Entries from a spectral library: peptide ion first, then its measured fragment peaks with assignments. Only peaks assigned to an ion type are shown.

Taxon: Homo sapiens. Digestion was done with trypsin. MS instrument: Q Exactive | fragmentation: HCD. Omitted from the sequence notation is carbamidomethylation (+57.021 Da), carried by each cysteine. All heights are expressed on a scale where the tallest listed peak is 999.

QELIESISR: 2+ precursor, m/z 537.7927
84.045 | 195 "imm E-H2O",
86.097 | 999 "imm L/I",
101.071 | 101 "a1",
102.055 | 101 "imm E",
175.119 | 166 "y1",
230.113 | 127 "a2",
240.097 | 307 "b2-H2O",
241.081 | 87 "b2-NH3",
258.108 | 117 "b2",
353.183 | 110 "b3-H2O",
371.192 | 89 "b3",
462.268 | 284 "y4",
528.788 | 503 "prec-H2O++",
591.309 | 583 "y5",
704.389 | 334 "y6",
817.481 | 319 "y7"
Probability: 99%

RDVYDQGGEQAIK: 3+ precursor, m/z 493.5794
102.055 | 104 "imm E",
129.102 | 222 "y1-H2O",
130.086 | 316 "y1-NH3",
136.076 | 999 "imm Y",
147.113 | 429 "y1",
187.070 | 67 "GE internal",
244.092 | 135 "DQ internal",
255.109 | 62 "b2-NH3",
260.196 | 145 "y2",
272.134 | 382 "b2",
279.097 | 97 "YD internal",
315.128 | 63 "GEQ internal",
331.234 | 100 "y3",
343.210 | 215 "a3",
371.203 | 858 "b3",
442.266 | 70 "y4-NH3",
459.288 | 85 "y4",
506.271 | 164 "a4",
534.267 | 539 "b4",
588.333 | 99 "y5",
645.358 | 181 "y6",
649.292 | 657 "b5",
702.378 | 587 "y7",
813.408 | 133 "y8-NH3"
Probability: 99%

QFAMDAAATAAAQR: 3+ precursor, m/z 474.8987
101.071 | 169 "a1",
120.081 | 173 "imm F",
143.081 | 122 "AA internal",
145.097 | 226 "AT-CO internal",
173.093 | 112 "AT internal",
175.118 | 281 "y1",
187.070 | 96 "DA internal",
248.140 | 131 "a2",
259.110 | 93 "b2-NH3",
286.151 | 135 "y2-NH3",
303.177 | 148 "y2",
347.170 | 135 "b3",
371.205 | 102 "y8-H2O++",
374.214 | 433 "y3",
406.720 | 136 "y9-H2O++",
445.253 | 999 "y4",
516.289 | 593 "y5",
575.229 | 178 "b5-H2O",
617.341 | 447 "y6",
646.267 | 184 "b6-H2O",
670.367 | 147 "y7-H2O",
688.368 | 178 "y7",
717.309 | 137 "b7-H2O",
735.313 | 150 "b7"
Probability: 99%